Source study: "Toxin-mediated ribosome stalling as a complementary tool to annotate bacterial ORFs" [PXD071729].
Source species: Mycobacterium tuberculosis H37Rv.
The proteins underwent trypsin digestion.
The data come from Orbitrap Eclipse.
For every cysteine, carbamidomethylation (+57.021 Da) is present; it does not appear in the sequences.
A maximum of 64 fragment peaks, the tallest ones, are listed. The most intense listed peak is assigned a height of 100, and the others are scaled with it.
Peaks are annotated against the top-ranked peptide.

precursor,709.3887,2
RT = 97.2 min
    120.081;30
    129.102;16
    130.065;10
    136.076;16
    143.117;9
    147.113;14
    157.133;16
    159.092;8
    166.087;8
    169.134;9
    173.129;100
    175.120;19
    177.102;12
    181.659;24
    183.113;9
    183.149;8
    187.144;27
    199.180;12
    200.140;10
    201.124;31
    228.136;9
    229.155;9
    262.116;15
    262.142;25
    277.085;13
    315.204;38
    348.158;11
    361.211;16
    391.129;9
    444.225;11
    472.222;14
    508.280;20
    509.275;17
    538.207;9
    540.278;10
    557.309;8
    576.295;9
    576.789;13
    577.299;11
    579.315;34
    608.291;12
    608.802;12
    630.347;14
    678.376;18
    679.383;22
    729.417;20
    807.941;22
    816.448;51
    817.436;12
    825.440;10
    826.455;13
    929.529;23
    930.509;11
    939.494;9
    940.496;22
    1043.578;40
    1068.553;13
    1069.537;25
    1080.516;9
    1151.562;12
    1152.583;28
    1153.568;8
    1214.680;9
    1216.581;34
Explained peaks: imm F 120.081; y1-H2O 129.102; y1 147.113; a2 177.102; y2-H2O 200.140; y2-NH3 201.124; b3 262.116; y3 315.204; b5-NH3 472.222; y6 630.347; y7 729.417; y8 816.448; y9 929.529; y10 1043.578
Sequence: GFGLNLSVVTDPAK
P(correct): 99%
Formula: C64H104N16O20
Matched intensity: 29%
Bond coverage: 8 of 13
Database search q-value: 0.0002
Protein match: Protein Rv1367c (Rv1367c, P9WLZ3)
Position in protein: 311-324
Species: Mycobacterium tuberculosis
Neutral mass: 1416.763 Da
Likely co-fragmented peptide: TVM(+15.99)ENFVAFVDK, 2+, precursor 708.35. Ions: y2 262.142; b3 348.158; y3 361.211; y4 508.280; y5 579.315; y8 939.494